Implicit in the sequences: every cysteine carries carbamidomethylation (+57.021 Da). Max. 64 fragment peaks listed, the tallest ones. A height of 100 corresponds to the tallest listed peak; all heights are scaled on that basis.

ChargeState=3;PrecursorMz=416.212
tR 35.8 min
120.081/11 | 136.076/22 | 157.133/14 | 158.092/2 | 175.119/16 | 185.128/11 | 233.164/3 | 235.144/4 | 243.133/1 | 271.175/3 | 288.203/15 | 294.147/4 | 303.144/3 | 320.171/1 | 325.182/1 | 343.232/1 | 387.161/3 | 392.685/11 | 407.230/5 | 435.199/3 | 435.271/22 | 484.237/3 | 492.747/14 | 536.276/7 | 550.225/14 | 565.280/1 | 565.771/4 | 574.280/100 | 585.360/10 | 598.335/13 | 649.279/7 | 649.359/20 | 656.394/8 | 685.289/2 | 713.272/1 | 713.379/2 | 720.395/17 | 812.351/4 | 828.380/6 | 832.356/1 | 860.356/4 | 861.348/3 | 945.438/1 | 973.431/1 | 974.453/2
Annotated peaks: 175.119 y1 +R; 288.203 y2 +I; 435.271 y3 +F; 598.335 y4 +Y; 828.380 y6 +DD; 492.747 y7 2+ +R; 574.280 y8 2+ +Y; 812.351 b6; 158.092 y1-NH3; 271.175 y2-NH3; 484.237 y7-NH3 2+; 565.280 y8-H2O 2+; 565.771 y8-NH3 2+; 235.144 a2; 320.171 internal YR; 387.161 internal RDD; 435.199 internal YRD; 550.225 internal YRDD; 120.081 F immonium; 136.076 Y immonium
Potential peptides: {"VYRDDYFIR": "99%"}
Chemical formula: C58H83N15O16; Theoretical neutral mass: 1245.6142 Da; Cleavages seen: 7 of 8; Protein: Protein sel-1 homolog 3 (SEL1L3, Q68CR1); Location: 155-163

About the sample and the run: The analysed material came from Homo sapiens. Fragmentation | HCD.